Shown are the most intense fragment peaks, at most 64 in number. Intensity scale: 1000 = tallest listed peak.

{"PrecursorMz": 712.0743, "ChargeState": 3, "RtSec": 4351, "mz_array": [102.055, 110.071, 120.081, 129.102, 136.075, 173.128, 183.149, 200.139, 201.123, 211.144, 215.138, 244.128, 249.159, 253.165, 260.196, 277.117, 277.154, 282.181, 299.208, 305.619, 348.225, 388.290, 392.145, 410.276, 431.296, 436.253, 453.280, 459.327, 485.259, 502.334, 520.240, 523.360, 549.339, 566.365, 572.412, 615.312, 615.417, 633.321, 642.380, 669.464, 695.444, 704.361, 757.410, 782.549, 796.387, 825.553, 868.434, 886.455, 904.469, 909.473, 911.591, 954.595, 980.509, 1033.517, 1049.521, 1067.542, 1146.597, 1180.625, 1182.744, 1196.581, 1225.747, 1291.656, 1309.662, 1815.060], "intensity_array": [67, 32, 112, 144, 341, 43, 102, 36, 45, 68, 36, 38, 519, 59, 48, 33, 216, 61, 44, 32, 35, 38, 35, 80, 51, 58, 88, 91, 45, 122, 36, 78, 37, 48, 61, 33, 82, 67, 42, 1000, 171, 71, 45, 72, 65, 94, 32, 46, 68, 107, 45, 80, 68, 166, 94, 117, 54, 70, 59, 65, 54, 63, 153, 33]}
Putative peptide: IYFEDKIASLEIPLAK[Carbamyl]LK - strong
Mods: carbamylation on K16
Chemical formula: C101H164N22O28
Precursor mass error: -3.5 ppm
Backbone bonds with an ion: 11 of 17
Protein match: Titin (Ttn, A2ASS6)
Protein's organism: Mus musculus
Precursor neutral mass: 2133.201 Da
Order not fixed by the main ion series: I1-Y2, F3-K6, I12-P13, L17-K18
Peaks accounted for: 249.159: a2, 136.075: imm Y, 277.154: b2, 695.444: y6-NH3, 1309.662: b11, 129.102: y1-H2O, 502.334: y4, 1067.542: b9, 120.081: imm F, 909.473: b7, 183.149: int(IP-CO), 825.553: y7, 1049.521: b9-H2O, 453.280: int(PLAK[Carbamyl]), 615.417: y5, 954.595: y8, 1180.625: b10, 980.509: b8, 211.144: int(IP), 102.055: imm E, 796.387: b6, 1291.656: b11-H2O, 282.181: int(PLA), 1225.747: y11, 431.296: y3, 566.365: int(PLAK[Carbamyl]L), 260.196: y2, 201.123: int(SL), 173.128: int(SL-CO), 244.128: int(DK), 520.240: int(FEDK), 348.225: y6-NH3 2+, 392.145: int(FED), 277.117: int(FE)

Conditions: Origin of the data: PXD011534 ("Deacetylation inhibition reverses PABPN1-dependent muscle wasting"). Sample organism: Mus musculus. Experimental condition: genotype: PABPN1 knockdown (shRNA); extract: acetyl-lysine peptide enrichment. Digestion: trypsin. The spectra were recorded on Q Exactive.